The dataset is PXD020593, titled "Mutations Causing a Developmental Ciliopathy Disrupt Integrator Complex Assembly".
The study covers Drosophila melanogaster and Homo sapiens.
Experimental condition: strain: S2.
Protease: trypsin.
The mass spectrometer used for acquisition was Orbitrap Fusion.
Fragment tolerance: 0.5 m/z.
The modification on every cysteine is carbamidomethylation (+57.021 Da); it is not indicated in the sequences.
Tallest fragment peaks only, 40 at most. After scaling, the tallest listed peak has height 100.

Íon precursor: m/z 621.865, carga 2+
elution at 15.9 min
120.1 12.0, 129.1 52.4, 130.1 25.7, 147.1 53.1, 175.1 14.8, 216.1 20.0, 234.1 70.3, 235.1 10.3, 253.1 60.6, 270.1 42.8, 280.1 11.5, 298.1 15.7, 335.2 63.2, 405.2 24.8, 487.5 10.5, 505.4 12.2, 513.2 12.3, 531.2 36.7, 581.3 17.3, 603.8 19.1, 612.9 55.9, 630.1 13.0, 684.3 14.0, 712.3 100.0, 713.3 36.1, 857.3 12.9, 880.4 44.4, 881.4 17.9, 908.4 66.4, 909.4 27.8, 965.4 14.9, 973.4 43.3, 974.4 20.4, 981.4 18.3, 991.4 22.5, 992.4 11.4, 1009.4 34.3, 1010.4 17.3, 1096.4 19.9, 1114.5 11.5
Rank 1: IRPLTMPVTSK
How sure: 99%
PTMs: none
Theoretical neutral mass: 1241.7166 Da
Matched intensity: 77%
Cleavages seen: 7 of 10
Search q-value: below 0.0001
Measured neutral mass: 1241.715 Da
Residues the ladder does not order: I1-R2, P3-T5
What each peak is:
129.1  y1-H2O
147.1  y1
216.1  y2-H2O
234.1  y2
253.1  b2-NH3
270.1  b2
335.2  y3
405.2  b7++
487.5  y9++
505.4  b9++
513.2  y5-H2O
531.2  y5
581.3  b5
612.9  parent-H2O++
684.3  a6
712.3  b6
713.3  b6 isotope
908.4  b8
909.4  b8 isotope
973.4  y9
974.4  y9 isotope
1009.4  b9
1010.4  b9 isotope
1096.4  b10